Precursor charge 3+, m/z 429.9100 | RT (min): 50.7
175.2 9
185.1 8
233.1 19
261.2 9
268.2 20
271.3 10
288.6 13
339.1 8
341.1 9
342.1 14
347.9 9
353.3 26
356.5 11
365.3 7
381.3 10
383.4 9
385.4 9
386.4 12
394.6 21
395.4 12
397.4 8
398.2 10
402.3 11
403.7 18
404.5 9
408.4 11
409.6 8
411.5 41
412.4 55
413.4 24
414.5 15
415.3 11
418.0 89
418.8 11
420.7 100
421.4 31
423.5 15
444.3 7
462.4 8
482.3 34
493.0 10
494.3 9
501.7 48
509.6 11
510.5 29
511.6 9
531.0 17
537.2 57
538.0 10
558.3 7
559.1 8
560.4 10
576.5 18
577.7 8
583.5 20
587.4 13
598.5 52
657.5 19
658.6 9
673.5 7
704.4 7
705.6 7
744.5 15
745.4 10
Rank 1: NK(+8.01)PLDETVDLK(+8.01)
Certainty: firm, 99%
PTMs: a heavy SILAC label on K2 and a heavy SILAC label on K11 | Calculated mass: 1286.7053 Da | Error: +2.2 ppm | Explained intensity: 13% | Bond coverage: 6 of 10 | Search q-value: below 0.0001 | From protein: ATP-dependent zinc metalloprotease FtsH (ftsH, A0A0H3KEJ6) | Position in protein: 350-360 | Taxon: Staphylococcus aureus | Measured neutral mass: 1286.708 Da
Marked peaks: 268.2 y2, 353.3 b6^2, 365.3 y3-18, 383.4 y3, 482.3 y4, 576.5 b5, 577.7 b5 M+1, 583.5 y5, 587.4 y10^2

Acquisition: The material is from Staphylococcus aureus subsp. aureus str. Newman. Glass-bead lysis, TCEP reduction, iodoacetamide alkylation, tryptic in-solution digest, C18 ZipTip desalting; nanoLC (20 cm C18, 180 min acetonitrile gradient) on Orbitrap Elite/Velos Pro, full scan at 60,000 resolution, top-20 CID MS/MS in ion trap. Digestion of the proteins employed trypsin. These are CID spectra. Fragments were measured at unit resolution, so match them within 0.5 m/z.